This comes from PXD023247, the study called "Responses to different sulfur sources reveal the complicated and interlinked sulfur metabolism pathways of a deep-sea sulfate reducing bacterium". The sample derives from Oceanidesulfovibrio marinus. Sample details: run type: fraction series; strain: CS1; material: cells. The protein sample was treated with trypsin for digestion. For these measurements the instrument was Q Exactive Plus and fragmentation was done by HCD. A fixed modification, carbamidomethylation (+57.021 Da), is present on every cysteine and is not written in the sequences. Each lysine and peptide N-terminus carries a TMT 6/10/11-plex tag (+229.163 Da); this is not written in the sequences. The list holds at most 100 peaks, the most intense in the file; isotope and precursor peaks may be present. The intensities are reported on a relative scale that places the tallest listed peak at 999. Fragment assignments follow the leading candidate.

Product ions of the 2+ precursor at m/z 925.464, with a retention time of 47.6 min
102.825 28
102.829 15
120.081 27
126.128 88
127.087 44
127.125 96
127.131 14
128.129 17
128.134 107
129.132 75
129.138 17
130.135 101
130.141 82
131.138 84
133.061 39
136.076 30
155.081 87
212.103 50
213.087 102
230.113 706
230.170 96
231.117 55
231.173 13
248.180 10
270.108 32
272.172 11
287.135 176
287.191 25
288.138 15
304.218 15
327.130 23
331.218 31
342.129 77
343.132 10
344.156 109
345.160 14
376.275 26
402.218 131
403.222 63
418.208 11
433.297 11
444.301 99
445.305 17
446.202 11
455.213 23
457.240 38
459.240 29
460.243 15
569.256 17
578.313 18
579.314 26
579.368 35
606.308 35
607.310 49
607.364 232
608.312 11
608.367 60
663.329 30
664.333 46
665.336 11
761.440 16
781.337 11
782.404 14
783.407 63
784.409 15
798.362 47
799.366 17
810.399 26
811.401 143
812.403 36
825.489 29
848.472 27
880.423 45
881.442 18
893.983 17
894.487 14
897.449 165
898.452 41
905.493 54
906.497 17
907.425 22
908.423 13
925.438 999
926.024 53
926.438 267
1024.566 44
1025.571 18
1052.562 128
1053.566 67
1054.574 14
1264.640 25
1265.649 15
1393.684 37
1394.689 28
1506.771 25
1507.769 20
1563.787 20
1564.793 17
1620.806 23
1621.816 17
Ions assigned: 133.061 is y(1) +N | 230.113 is y(2) +P | 287.135 is y(3) +G | 344.156 is y(4) +G | 457.240 is y(5) +L | 798.362 is y(8) +PDE | 331.218 is b(1) +T | 444.301 is b(2) +L | 607.364 is b(3) +Y | 761.440 is b(5) +PG | 848.472 is b(6) +S | 905.493 is b(7) +G | 1052.562 is b(8) +F | 1264.640 is b(10) +PD | 1393.684 is b(11) +E | 1506.771 is b(12) +L | 1563.787 is b(13) +G | 1620.806 is b(14) +G | 212.103 is y(2)-18 | 213.087 is y(2)-17 | 270.108 is y(3)-17 | 327.130 is y(4)-17 | 569.256 is y(6)-17 | 781.337 is y(8)-17 | 579.368 is a(3) | 1024.566 is a(8) | 127.087 is int(PG-28) | 155.081 is int(PG) | 342.129 is int(PDE) | 446.202 is int(PGSGF) | 455.213 is int(PDEL) | 120.081 is F immonium | 136.076 is Y immonium | 230.170 is intact tag | 126.128 is tag reporter | 127.125 is tag reporter | 127.131 is tag reporter | 128.129 is tag reporter | 128.134 is tag reporter | 129.132 is tag reporter | 129.138 is tag reporter | 130.135 is tag reporter | 130.141 is tag reporter | 131.138 is tag reporter | 231.117 is y(2) isotope | 231.173 is intact tag isotope | 288.138 is y(3) isotope | 343.132 is int(PDE) isotope | 345.160 is y(4) isotope | 445.305 is b(2) isotope | 608.367 is b(3) isotope | 799.366 is y(8) isotope | 906.497 is b(7) isotope | 1025.571 is a(8) isotope | 1053.566 is b(8) isotope | 1054.574 is b(8) 2nd isotope | 1265.649 is b(10) isotope | 1394.689 is b(11) isotope | 1507.769 is b(12) isotope | 1564.793 is b(13) isotope | 1621.816 is b(14) isotope
Putative IDs:
1. TLYPGSGFPDELGGPN [99%]
Modifications: only the fixed ones
Chemical formula: C81[13C]4H125N18[15N]O27
Theoretical neutral mass: 1848.9097 Da
Share of listed intensity explained: 58%
Cleavages seen: 13 of 15
Protein match: Histone deacetylase (DQK91_07335, A0A6P1ZJ03)
Protein positions: 179-194
Peptide ends: one end was not made by the enzyme